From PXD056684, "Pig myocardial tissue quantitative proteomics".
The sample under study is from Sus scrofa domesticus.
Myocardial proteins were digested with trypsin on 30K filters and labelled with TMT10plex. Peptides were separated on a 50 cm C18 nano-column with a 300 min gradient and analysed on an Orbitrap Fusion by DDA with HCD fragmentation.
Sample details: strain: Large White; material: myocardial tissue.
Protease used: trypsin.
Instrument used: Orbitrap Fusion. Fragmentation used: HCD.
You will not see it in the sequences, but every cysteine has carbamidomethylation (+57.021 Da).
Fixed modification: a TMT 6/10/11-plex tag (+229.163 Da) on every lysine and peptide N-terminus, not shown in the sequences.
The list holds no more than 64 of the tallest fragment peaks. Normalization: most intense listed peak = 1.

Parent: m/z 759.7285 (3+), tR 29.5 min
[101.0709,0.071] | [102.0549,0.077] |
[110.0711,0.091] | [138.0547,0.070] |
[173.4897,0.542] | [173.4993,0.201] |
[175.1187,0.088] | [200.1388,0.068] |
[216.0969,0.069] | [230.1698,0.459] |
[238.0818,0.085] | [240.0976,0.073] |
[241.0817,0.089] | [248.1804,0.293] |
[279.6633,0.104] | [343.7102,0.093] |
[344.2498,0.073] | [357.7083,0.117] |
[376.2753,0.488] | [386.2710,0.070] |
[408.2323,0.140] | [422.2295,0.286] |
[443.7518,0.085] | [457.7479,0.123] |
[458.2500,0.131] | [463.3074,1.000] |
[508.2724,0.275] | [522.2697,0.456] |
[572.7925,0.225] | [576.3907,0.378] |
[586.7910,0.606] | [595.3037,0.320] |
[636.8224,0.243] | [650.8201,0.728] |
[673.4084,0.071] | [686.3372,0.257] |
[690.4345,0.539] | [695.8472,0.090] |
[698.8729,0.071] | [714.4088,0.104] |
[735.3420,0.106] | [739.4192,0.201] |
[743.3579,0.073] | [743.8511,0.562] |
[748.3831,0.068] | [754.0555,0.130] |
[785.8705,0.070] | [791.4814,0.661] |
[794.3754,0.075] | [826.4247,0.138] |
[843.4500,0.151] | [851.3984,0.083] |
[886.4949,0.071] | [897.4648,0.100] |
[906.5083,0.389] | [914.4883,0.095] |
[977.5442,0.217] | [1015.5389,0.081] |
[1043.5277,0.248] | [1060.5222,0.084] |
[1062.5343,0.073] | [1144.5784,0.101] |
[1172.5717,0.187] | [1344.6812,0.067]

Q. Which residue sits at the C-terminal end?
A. Lysine (K)

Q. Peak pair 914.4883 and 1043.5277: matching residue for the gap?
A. With a residue mass of 129.0426, glutamate (E) matches the gap of 129.0394.

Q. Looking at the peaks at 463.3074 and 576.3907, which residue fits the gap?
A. A residue mass of 113.0841, that of leucine or isoleucine (L/I), matches the observed gap of 113.0833.

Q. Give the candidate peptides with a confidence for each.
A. RQAEEAEEQAN(+0.98)TNLSK (prob. 99%)

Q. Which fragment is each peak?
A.
101.0709 imm. Q
102.0549 imm. E
216.0969 TN internal
230.1698 whole tag
357.7083 b4 2+
376.2753 y1
386.2710 b1
422.2295 b5 2+
457.7479 b6 2+
458.2500 b6 2+ 13C
463.3074 y2
522.2697 b7 2+
576.3907 y3
586.7910 b8 2+
650.8201 b9 2+
673.4084 y4-NH3
686.3372 b10 2+
690.4345 y4
714.4088 b4
735.3420 b11-NH3 2+
743.8511 b11 2+
754.0555 prec-NH3 3+
791.4814 y5
794.3754 b12 2+
826.4247 b5-NH3
843.4500 b5
851.3984 b13 2+
886.4949 a6
897.4648 b6-NH3
906.5083 y6
914.4883 b6
977.5442 y7
1015.5389 a7
1043.5277 b7
1144.5784 a8
1172.5717 b8